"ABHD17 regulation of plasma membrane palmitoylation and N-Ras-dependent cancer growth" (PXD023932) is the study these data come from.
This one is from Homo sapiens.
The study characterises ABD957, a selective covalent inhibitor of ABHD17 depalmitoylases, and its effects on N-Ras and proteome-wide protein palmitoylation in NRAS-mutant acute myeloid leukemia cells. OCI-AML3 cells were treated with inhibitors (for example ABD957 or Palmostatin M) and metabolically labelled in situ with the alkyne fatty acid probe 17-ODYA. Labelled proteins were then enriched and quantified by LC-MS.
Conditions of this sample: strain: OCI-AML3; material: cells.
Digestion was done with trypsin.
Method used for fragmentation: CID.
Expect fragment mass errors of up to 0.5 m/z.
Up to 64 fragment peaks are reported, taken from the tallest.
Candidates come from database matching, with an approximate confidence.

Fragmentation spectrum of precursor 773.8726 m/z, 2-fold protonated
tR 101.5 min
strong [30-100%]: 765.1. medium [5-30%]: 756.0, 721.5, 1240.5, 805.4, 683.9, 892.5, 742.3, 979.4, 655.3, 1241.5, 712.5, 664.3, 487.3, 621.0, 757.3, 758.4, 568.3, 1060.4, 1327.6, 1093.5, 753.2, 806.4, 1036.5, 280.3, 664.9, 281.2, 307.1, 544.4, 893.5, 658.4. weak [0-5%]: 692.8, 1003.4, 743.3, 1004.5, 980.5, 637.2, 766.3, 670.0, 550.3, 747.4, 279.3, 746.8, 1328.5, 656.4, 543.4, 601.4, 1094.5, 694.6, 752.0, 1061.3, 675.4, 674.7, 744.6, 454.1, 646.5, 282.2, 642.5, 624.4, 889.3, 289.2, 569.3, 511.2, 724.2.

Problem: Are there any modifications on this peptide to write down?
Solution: Yes, the peptide has a TMT 6/10/11-plex tag on the N-terminus.

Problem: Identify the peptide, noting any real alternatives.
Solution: [TMT6plex]-GSLGGGFSSGGFSGGS (confidence 99%)

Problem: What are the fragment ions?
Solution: 307.1 y4, 454.1 y5, 487.3 b3, 511.2 y6, 544.4 b4, 550.3 y7-H2O, 568.3 y7, 569.3 y7 isotope, 601.4 b5, 637.2 y8-H2O, 655.3 y8, 656.4 y8 isotope, 658.4 b6, 724.2 y9-H2O, 742.3 y9, 743.3 y9 isotope, 765.1 precursor-H2O++, 805.4 b7, 806.4 b7 isotope, 889.3 y10, 892.5 b8, 893.5 b8 isotope, 979.4 b9, 980.5 b9 isotope, 1003.4 y12, 1036.5 b10, 1060.4 y13, 1061.3 y13 isotope, 1093.5 b11, 1094.5 b11 isotope, 1240.5 b12, 1241.5 b12 isotope, 1327.6 b13, 1328.5 b13 isotope